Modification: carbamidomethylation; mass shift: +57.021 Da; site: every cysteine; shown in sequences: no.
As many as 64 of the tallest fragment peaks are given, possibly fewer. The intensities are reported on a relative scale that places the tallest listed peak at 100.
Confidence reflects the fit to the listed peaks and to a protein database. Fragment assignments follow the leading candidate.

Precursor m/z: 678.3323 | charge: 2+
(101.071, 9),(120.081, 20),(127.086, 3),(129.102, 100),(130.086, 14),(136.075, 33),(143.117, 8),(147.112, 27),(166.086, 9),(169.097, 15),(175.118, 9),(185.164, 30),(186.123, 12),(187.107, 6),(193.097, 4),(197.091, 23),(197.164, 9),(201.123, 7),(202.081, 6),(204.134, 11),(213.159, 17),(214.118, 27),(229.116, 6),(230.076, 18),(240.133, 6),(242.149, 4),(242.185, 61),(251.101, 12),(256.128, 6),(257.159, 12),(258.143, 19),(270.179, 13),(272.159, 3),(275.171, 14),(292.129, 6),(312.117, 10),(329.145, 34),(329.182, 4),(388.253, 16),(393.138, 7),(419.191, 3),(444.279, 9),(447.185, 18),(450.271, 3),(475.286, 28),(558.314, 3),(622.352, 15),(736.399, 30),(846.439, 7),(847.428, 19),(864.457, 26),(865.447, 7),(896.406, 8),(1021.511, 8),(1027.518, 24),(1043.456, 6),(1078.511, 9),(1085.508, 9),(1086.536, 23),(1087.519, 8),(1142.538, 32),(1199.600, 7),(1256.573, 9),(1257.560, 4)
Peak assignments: 101.071 (imm Q), 120.081 (imm F), 129.102 (y1-H2O), 130.086 (y1-NH3), 136.075 (imm Y), 147.112 (y1), 186.123 (a2), 197.091 (b2-NH3), 201.123 (SL internal), 202.081 (ND-CO internal), 214.118 (b2), 230.076 (ND internal), 242.149 (LQ internal), 257.159 (y2-H2O), 258.143 (y2-NH3), 275.171 (y2), 292.129 (YQ internal), 312.117 (b3-NH3), 329.145 (b3), 329.182 (SLQ internal), 388.253 (y3), 393.138 (NDY internal), 475.286 (y4), 622.352 (y5), 736.399 (y6), 846.439 (y7-H2O), 847.428 (y7-NH3), 864.457 (y7), 1027.518 (y8), 1142.538 (y9), 1256.573 (y10)
ID: VNDYQNFSLQK
Conf.: almost certain, 99%
Calculated mass: 1354.6517 Da
Precursor mass error: -1.2 ppm
Share of listed intensity explained: 63%
Bonds covered: 10 of 10
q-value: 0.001
Source protein: Uncharacterized protein (DDB_G0290395, Q54G54)
Measured neutral mass: 1354.650 Da
Residues the ladder does not order: none

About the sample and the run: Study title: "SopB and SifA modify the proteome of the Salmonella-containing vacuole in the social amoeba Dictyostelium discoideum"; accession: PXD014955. Organisms in this study: Dictyostelium discoideum and Salmonella enterica subsp. enterica serovar Typhimurium str. 14028S. Sample details: fraction: gel slice 6. Digest: trypsin. MS2 spectra: HCD, acquired on Q Exactive.